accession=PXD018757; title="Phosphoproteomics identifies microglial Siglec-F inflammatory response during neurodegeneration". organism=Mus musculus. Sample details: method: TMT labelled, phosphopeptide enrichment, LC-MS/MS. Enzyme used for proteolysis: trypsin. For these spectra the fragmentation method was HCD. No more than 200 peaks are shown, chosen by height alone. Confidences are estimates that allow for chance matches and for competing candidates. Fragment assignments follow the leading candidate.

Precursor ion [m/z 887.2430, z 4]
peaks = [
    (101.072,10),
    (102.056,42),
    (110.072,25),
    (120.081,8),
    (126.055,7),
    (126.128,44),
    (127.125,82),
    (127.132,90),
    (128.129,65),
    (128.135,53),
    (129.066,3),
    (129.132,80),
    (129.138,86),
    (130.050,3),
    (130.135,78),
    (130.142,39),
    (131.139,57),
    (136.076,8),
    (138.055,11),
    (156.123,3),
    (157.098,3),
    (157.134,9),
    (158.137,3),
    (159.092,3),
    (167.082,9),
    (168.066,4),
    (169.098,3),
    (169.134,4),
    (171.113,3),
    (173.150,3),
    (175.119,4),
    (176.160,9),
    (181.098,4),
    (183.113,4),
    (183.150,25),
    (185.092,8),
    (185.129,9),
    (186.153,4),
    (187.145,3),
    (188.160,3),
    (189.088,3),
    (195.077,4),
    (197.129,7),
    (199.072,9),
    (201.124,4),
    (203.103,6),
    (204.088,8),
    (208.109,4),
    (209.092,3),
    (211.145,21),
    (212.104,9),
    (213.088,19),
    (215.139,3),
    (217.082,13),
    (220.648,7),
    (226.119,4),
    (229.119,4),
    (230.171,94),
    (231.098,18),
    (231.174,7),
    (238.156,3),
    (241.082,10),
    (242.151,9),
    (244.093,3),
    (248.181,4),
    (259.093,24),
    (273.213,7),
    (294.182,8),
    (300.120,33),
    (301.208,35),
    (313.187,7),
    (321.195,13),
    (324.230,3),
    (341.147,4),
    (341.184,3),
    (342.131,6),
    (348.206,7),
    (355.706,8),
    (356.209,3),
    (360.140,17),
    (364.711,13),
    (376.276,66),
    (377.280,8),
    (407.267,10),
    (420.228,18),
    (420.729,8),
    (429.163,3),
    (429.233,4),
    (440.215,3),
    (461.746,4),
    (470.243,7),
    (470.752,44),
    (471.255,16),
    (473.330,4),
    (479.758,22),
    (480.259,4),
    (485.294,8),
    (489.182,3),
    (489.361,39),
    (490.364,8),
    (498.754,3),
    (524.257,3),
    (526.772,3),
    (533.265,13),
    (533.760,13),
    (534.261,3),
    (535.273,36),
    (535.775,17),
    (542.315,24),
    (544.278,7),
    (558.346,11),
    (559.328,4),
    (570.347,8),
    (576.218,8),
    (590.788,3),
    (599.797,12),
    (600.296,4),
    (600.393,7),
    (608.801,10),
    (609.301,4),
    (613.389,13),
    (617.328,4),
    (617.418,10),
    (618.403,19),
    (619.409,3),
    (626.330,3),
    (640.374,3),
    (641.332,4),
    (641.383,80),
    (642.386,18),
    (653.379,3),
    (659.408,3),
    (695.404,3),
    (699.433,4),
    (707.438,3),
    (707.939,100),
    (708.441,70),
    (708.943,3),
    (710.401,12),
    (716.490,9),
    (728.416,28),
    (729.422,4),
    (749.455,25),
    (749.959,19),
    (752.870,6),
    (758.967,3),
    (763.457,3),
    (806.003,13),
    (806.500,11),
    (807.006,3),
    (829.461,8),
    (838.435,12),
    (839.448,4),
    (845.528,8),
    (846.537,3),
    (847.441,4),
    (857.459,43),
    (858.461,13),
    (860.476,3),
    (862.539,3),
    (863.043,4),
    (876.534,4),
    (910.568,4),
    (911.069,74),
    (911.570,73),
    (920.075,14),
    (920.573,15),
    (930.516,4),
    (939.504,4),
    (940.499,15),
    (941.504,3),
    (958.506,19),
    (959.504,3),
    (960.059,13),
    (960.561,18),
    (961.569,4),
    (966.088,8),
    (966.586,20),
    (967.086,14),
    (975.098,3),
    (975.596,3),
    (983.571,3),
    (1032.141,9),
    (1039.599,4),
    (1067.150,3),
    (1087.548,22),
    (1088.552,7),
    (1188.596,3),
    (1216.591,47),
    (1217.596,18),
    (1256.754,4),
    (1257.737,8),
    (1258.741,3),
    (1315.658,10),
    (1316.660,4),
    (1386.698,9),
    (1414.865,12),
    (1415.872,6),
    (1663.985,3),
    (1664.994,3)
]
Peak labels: 376.276 y1 +K[+229.1629]; 489.361 y2 +L; 617.418 y3 +Q; 716.490 y4 +V; 845.528 y5 +E; 960.561 y6 +D; 659.408 y7++ +K[+229.1629]; 1414.865 y8 +P; 707.939 y8++; 960.059 y12++; 640.374 y12+++; 301.208 b1 +[+229.1629]-A; 485.294 b3 +PS; 542.315 b4 +G; 641.383 b5 +V; 728.416 b6 +S; 857.459 b7 +E; 958.506 b8 +T; 1087.548 b9 +E; 1216.591 b10 +E; 1315.658 b11 +V; 1386.698 b12 +A; 600.393 y3-NH3; 749.455 y9-H3PO4++; 806.003 y10-H3PO4++; 862.539 y11-H3PO4++; 911.069 y12-H3PO4++; 975.098 y13-H3PO4++; 1067.150 y15-H3PO4++; 710.401 b6-H2O; 839.448 b7-H2O; 940.499 b8-H2O; 273.213 a1; 613.389 a5; 829.461 a7; 930.516 a8; 1188.596 a10; 157.098 internal GV; 157.134 internal AL-CO; 167.082 internal PS-H2O; 171.113 internal VA; 183.150 internal PL-CO; 185.092 internal PS; 185.129 internal AL; 189.088 internal SE-CO; 199.072 internal SE-H2O; 201.124 internal EV-CO; 203.103 internal ET-CO; 211.145 internal PL; 213.088 internal ET-H2O; 217.082 internal SE; 226.119 internal QP; 229.119 internal EV; 231.098 internal ET; 241.082 internal EE-H2O; 242.151 internal LQ; 259.093 internal EE; 313.187 internal ALQ; 324.230 internal PLL; 341.184 internal PSGV; 342.131 internal ETE-H2O; 360.140 internal ETE; 489.182 internal ETEE; 570.347 internal PK[+229.1629]D; 101.072 imm Q; 102.056 imm E; 230.171 intact tag; 126.128 reporter; 127.125 reporter; 127.132 reporter; 128.129 reporter; 128.135 reporter; 129.132 reporter; 129.138 reporter; 130.135 reporter; 130.142 reporter; 131.139 reporter; 231.174 intact tag M+1; 377.280 y1 M+1; 490.364 y2 M+1; 642.386 b5 M+1; 708.441 y8++ M+1; 708.943 y8++ M+2; 729.422 b6 M+1; 749.959 y9-H3PO4++ M+1; 806.500 y10-H3PO4++ M+1; 807.006 y10-H3PO4++ M+2; 846.537 y5 M+1; 858.461 b7 M+1; 863.043 y11-H3PO4++ M+1; 911.570 y12-H3PO4++ M+1; 941.504 b8-H2O M+1; 959.504 b8 M+1; 961.569 y6 M+1; 975.596 y13-H3PO4++ M+1; 1088.552 b9 M+1; 1217.596 b10 M+1; 1316.660 b11 M+1; 1415.872 y8 M+1
Peptide candidates:
* [+229.1629]-APSGVSETEEVALQPLLT[+79.9663]PK[+229.1629]DEVQLK[+229.1629] (0.99)
Mods: a TMT 6/10/11-plex tag on the N-terminus, phosphorylation on T18, a TMT 6/10/11-plex tag on K20 and a TMT 6/10/11-plex tag on K26 | Formula: C146[13C]12H265N33[15N]3O52P | Theoretical neutral mass: 3544.9250 Da | Explained intensity: 74% | Bonds covered: 20 of 25 | Organism: Mus musculus | Measured neutral mass: 3544.943 Da